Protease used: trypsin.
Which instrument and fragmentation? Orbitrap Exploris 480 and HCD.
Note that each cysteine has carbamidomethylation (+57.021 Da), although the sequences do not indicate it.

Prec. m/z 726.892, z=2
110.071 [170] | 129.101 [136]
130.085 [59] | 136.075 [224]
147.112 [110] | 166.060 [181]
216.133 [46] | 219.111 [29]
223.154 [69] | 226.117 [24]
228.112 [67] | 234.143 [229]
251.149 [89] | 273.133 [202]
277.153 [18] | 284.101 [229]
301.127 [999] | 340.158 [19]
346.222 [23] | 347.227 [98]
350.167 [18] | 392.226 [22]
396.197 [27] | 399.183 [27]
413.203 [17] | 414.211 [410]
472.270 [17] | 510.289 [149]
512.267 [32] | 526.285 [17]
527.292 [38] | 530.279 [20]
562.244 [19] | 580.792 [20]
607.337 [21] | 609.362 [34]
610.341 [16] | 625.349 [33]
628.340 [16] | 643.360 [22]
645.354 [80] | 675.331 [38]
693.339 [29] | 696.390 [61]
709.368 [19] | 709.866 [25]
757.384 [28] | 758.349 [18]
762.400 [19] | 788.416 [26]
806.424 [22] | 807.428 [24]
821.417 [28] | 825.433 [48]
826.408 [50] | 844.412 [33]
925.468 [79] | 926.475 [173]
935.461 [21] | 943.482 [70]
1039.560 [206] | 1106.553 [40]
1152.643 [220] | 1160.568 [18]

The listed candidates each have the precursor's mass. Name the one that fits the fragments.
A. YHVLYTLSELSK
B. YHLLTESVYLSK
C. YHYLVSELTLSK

Option: B; peptide: YHLLTESVYLSK. Ion matches (b and y): 8 for A, 19 for B and 7 for C.

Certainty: 0.90
Peak assignments: 147.112 -> y1+, 234.143 -> y2+, 347.227 -> y3+, 510.289 -> y4+, 609.362 -> y5+, 696.390 -> y6+, 825.433 -> y7+, 926.475 -> y8+, 1039.560 -> y9+, 1152.643 -> y10+, 645.354 -> y11++, 301.127 -> b2+, 414.211 -> b3+, 527.292 -> b4+, 628.340 -> b5+, 757.384 -> b6+, 844.412 -> b7+, 943.482 -> b8+, 1106.553 -> b9+, 129.101 -> y1-H2O+, 130.085 -> y1-NH3+, 216.133 -> y2-H2O+, 396.197 -> b3-H2O+, 826.408 -> b7-H2O+, 925.468 -> b8-H2O+, 273.133 -> a2+, 223.154 -> internal-HL-CO, 251.149 -> internal-HL, 277.153 -> internal-YL, 350.167 -> internal-SVY, 110.071 -> imm H, 136.075 -> imm Y